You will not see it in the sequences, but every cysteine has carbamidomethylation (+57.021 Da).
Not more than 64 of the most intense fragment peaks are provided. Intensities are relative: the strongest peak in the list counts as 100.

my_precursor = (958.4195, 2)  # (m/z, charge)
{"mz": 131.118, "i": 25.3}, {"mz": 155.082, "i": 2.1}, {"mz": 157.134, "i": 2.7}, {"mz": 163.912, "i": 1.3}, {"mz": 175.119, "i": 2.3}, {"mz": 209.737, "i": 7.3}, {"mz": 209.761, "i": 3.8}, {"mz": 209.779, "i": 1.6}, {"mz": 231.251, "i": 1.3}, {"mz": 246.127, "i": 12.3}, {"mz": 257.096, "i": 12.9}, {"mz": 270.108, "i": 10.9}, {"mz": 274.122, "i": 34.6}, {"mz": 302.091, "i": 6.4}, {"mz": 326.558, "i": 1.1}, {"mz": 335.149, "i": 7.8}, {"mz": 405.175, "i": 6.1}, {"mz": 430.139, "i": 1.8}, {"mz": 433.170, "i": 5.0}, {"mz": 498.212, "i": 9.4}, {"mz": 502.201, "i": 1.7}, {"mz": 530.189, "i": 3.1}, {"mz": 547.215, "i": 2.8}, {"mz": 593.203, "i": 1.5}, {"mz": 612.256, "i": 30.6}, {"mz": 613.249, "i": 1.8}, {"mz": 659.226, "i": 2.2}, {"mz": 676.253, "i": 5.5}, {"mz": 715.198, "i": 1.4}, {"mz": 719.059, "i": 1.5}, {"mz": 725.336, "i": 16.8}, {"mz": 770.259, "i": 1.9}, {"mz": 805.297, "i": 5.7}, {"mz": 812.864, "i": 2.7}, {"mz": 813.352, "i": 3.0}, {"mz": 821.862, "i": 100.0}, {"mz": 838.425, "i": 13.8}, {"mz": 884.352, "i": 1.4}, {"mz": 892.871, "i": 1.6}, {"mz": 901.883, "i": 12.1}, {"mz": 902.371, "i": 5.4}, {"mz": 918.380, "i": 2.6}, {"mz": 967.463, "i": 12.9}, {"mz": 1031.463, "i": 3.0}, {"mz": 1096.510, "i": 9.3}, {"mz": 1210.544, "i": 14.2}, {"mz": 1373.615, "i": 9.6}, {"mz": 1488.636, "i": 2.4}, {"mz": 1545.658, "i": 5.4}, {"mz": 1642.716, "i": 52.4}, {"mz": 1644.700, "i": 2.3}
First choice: ICPGDYNEELINYCR
How sure: 99%
Elemental formula: C81H122N22O28S2
Theoretical neutral mass: 1914.8240 Da
Error: +0.2 ppm
Taxon: Liquorilactobacillus hordei
Observed mass: 1914.824 Da
Annotated peaks: int PG at 155.082, y1 at 175.119, a2 at 246.127, int PGD at 270.108, b2 at 274.122, y2 at 335.149, int CPGD at 430.139, int PGDY at 433.170, y3 at 498.212, int PGDYN at 547.215, y4 at 612.256, int PGDYNE at 676.253, y5 at 725.336, y13-H2O^2 at 812.864, y13-NH3^2 at 813.352, y13^2 at 821.862, y6 at 838.425, y14-H2O^2 at 892.871, y14^2 at 901.883, y7 at 967.463, y8 at 1096.510, y9 at 1210.544, y10 at 1373.615, y11 at 1488.636, y12 at 1545.658, y13 at 1642.716

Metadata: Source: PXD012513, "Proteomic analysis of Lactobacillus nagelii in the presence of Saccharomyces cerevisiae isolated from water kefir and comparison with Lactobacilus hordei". The sample: organism: Liquorilactobacillus hordei; strain: TMW 1.1822; material: whole culture cells; treatment: none (single culture); time: 10 hour; medium: water kefir medium. The digesting enzyme was trypsin. Tandem mass spectra were obtained on Q Exactive HF by means of HCD fragmentation.